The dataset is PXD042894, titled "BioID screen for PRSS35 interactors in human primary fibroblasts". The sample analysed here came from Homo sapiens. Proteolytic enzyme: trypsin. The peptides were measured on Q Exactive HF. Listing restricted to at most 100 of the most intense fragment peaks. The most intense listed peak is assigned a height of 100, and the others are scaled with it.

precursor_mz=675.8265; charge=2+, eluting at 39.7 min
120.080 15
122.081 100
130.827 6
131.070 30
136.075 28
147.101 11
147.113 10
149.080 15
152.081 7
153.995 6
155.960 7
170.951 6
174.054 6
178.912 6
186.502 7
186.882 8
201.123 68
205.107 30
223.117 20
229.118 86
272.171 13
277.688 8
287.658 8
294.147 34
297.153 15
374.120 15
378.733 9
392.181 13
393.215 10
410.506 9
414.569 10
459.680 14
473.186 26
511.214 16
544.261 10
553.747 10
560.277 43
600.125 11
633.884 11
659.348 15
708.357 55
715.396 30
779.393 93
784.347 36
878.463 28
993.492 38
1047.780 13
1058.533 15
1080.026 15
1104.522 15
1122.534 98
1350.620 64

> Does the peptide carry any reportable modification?
Yes. To report: oxidation on M11.

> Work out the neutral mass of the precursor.
From (m/z − 1.00728) × 2 we get 1349.638 Da.

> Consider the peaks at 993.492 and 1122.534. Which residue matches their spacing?
The gap amounts to 129.042; the matching residue is glutamate (E) at residue mass 129.043.

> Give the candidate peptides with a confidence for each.
VEEDVASDLVM(ox)K (prob. 99%)

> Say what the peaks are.
1122.534: y(10)
779.393: y(7)
229.118: b(2)
201.123: a(2)
708.357: y(6)
993.492: y(9)
294.147: y(2)
715.396: y(7)-64
878.463: y(8)
473.186: b(4)
1058.533: y(10)-64
374.120: internal-EED
1104.522: y(10)-18
393.215: y(3)
147.113: y(1)

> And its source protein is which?
UDP-glucose:glycoprotein glucosyltransferase 1 (UGGT1, Q9NYU2), residues 938 to 949.